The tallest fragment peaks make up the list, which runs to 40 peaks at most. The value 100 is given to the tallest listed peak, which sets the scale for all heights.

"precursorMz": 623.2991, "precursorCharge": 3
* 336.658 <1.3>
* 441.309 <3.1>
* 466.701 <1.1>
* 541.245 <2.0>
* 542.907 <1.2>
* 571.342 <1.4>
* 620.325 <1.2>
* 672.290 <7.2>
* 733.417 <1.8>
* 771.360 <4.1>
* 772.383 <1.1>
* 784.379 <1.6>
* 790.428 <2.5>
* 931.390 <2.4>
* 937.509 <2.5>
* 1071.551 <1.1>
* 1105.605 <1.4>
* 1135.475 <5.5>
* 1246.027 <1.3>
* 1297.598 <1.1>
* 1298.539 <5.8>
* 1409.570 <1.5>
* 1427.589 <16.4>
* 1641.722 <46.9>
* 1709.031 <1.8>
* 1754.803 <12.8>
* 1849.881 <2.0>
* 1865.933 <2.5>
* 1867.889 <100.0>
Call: LLK[+86.0368]EYGFC[+57.0215]VMDNHR
P(correct): 0.80
Could also be: none
Fragment matches:
* 336.658 <1.3> unknown
* 441.309 <3.1> b3
* 466.701 <1.1> unknown
* 541.245 <2.0> y4
* 542.907 <1.2> unknown
* 571.342 <1.4> unknown
* 620.325 <1.2> unknown
* 672.290 <7.2> y5
* 733.417 <1.8> b5
* 771.360 <4.1> y6
* 772.383 <1.1> unknown
* 784.379 <1.6> unknown
* 790.428 <2.5> b6
* 931.390 <2.4> y7
* 937.509 <2.5> b7
* 1071.551 <1.1> unknown
* 1105.605 <1.4> unknown
* 1135.475 <5.5> y9
* 1246.027 <1.3> unknown
* 1297.598 <1.1> unknown
* 1298.539 <5.8> y10
* 1409.570 <1.5> y11-H2O
* 1427.589 <16.4> y11
* 1641.722 <46.9> y12
* 1709.031 <1.8> unknown
* 1754.803 <12.8> y13
* 1849.881 <2.0> unknown
* 1865.933 <2.5> unknown
* 1867.889 <100.0> precursor

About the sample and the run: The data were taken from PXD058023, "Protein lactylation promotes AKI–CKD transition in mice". Sample from Mus musculus. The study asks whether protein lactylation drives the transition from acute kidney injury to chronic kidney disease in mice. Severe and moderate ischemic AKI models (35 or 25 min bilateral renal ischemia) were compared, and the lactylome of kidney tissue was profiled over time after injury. Digested with trypsin. The peptides were measured on timsTOF Pro. Note that fragments of known charge are reported as if singly charged.